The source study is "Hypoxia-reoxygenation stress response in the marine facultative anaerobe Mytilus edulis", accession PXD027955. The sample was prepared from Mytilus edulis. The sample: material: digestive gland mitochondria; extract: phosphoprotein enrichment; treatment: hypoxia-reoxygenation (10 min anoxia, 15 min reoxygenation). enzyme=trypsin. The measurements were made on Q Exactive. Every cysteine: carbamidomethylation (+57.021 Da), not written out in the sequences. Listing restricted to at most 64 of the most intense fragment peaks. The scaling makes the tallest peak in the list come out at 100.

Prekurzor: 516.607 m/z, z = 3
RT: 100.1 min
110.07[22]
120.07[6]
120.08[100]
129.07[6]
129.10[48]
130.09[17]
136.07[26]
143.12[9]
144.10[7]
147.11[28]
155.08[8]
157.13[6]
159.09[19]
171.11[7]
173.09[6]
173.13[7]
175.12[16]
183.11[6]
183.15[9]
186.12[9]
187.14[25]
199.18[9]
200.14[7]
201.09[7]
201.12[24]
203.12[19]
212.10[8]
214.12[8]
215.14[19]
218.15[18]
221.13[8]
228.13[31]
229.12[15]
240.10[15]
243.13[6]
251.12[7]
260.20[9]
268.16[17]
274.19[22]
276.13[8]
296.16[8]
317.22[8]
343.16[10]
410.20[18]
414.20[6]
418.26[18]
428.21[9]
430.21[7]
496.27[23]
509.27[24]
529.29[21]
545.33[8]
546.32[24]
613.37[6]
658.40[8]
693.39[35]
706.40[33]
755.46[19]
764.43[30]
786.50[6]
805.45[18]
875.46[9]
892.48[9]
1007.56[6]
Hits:
#1 EAINVEQAFQTVAK [0.99]
Chemical formula: C68H110N18O23; Monoisotopic mass: 1546.7991 Da; Share of listed intensity explained: 56%; Cleavages seen: 10 of 13; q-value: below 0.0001; Protein's organism: Mytilus edulis; Observed mass: 1546.799 Da
Fragment ions: y1 (147.11), y2 (218.15), y3 (317.22), y4 (418.26), y5 (546.32), y6 (693.39), y7 (764.43), y8 (892.48), b2 (201.09), b4 (428.21), y1-H2O (129.10), y1-NH3 (130.09), y2-H2O (200.14), y2-NH3 (201.12), y5-NH3 (529.29), y8-NH3 (875.46), b3-H2O (296.16), b4-H2O (410.20), b5-H2O (509.27), a2 (173.09), internal VA-CO (143.12), internal VA (171.11), internal NV-CO (186.12), internal NV (214.12), internal IN (228.13), internal VE (229.12), internal FQ (276.13), internal NVE (343.16), F immonium (120.08)